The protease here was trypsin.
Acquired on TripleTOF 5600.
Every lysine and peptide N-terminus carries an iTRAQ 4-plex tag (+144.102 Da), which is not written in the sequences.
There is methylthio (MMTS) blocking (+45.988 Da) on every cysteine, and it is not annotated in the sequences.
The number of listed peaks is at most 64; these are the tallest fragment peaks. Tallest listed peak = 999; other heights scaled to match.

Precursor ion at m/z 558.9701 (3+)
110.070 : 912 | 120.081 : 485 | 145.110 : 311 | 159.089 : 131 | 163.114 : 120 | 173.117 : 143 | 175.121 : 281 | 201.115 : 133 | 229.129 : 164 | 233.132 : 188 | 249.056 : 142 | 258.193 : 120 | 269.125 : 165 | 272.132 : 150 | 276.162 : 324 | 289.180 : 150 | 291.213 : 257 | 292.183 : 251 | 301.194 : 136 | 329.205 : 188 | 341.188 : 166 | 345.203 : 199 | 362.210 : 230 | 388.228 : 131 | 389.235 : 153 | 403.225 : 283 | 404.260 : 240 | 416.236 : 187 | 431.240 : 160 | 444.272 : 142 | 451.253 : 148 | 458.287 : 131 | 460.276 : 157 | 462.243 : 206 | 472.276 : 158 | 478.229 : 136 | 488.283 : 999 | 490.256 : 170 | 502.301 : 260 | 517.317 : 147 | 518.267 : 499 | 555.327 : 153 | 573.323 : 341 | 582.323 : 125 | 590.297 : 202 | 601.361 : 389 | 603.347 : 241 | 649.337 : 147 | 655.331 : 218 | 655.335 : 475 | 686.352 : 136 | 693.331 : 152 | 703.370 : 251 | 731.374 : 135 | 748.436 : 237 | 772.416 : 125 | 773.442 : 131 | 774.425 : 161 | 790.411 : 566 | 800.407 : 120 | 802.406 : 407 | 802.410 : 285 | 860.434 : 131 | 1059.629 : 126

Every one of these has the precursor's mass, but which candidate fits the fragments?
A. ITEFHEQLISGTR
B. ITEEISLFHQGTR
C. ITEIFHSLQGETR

C - ITEIFHSLQGETR. The counts of b and y ions that match are 5 for A, 4 for B and 9 for C.

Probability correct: 99%
Fragment ions:
m/z 110.070: immonium H
m/z 120.081: immonium F
m/z 145.110: whole tag
m/z 175.121: y1
m/z 258.193: b1
m/z 276.162: y2
m/z 488.283: b3
m/z 590.297: y5
m/z 601.361: b4
m/z 686.352: y6-NH3
m/z 703.370: y6
m/z 748.436: b5
m/z 790.411: y7